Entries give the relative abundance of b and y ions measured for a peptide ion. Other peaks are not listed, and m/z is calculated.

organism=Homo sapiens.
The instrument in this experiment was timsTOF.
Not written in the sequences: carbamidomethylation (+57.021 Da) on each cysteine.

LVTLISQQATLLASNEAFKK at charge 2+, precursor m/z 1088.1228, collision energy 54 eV
314.207: 100 = b3; 422.276: 86 = y3
427.292: 56 = b4; 540.376: 58 = b5
736.399: 62 = y6; 823.431: 55 = y7
883.525: 67 = b8; 894.468: 32 = y8
954.562: 11 = b9; 1007.552: 37 = y9
1055.609: 49 = b10; 1221.684: 48 = y11
1292.721: 80 = y12; 1548.838: 39 = y14

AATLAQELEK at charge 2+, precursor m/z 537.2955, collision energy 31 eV
244.129: 17 = b3; 276.155: 18 = y2
357.213: 12 = b4; 389.239: 9 = y3
428.250: 13 = b5; 518.282: 22 = y4
556.309: 16 = b6; 646.341: 14 = y5
685.352: 16 = b7; 717.378: 100 = y6
830.462: 19 = y7; 927.478: 5 = b9
931.509: 32 = y8; 1002.547: 5 = y9

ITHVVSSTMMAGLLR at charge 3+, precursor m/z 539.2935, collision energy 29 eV
352.198: 79 = b3; 458.309: 64 = y4
529.346: 84 = y5; 550.335: 26 = b5
637.367: 45 = b6; 660.386: 100 = y6
791.427: 39 = y7; 825.446: 69 = b8
892.474: 46 = y8

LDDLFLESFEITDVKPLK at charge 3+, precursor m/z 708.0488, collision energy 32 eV
344.145: 65 = b3; 357.250: 64 = y3
457.229: 94 = b4; 485.345: 60 = y4
584.413: 36 = y5; 604.298: 33 = b5
699.440: 56 = y6; 703.382: 80 = y12++
759.924: 83 = y13++; 800.488: 63 = y7
833.459: 55 = y14++; 931.975: 100 = b16++
1042.614: 22 = y9

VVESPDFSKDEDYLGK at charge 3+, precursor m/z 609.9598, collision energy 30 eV
317.218: 51 = y3; 415.219: 66 = b4
480.282: 13 = y4; 527.756: 76 = y9++
595.309: 20 = y5; 601.290: 93 = y10++
658.804: 35 = y11++; 707.330: 100 = y12++
724.351: 5 = y6; 750.846: 77 = y13++
756.330: 30 = b13++; 815.368: 60 = y14++
839.378: 35 = y7; 841.383: 30 = b15++
864.902: 55 = y15++; 967.473: 12 = y8
1054.505: 12 = y9; 1201.573: 47 = y10
1413.653: 5 = y12

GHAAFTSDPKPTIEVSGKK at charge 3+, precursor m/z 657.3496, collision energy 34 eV
195.088: 41 = b2; 332.229: 14 = y3
337.162: 37 = b4; 419.261: 26 = y4
484.230: 48 = b5; 543.830: 42 = y10++
555.272: 15 = b11++; 585.278: 26 = b6
592.356: 100 = y11++; 787.337: 49 = b8
852.962: 32 = y16++; 861.504: 45 = y8
888.481: 40 = y17++; 958.557: 5 = y9
1086.652: 15 = y10

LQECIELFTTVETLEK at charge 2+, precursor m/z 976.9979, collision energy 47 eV
490.287: 100 = y4; 531.223: 74 = b4
718.398: 22 = y6; 773.350: 34 = b6
920.494: 52 = y8; 1067.562: 56 = y9
1180.646: 59 = y10

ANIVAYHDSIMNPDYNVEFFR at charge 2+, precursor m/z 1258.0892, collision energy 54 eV
299.171: 95 = b3; 322.187: 100 = y2
632.340: 69 = b6; 697.367: 51 = y5
974.473: 7 = y7; 1215.583: 9 = b11
1300.596: 26 = y10; 1541.705: 28 = b14

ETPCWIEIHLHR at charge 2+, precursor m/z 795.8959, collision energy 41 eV
312.178: 52 = y2; 425.262: 88 = y3
488.181: 100 = b4; 562.321: 95 = y4
675.405: 52 = y5; 804.448: 82 = y6
917.532: 66 = y7; 1103.611: 47 = y8

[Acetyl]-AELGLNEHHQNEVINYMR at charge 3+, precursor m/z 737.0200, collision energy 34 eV
243.098: 44 = b2; 306.159: 36 = y2
356.182: 58 = b3; 413.203: 42 = b4
469.223: 19 = y3; 526.287: 24 = b5
583.266: 29 = y4; 643.300: 24 = b11++
696.350: 42 = y5; 707.821: 81 = b12++
720.844: 53 = y11++; 757.355: 57 = b13++
769.373: 74 = b7; 785.365: 60 = y12++
795.418: 7 = y6; 842.386: 31 = y13++
898.928: 58 = y14++; 906.432: 47 = b8
924.461: 29 = y7; 927.439: 100 = y15++
983.981: 42 = y16++; 1038.504: 39 = y8
1048.503: 53 = y17++; 1166.562: 12 = y9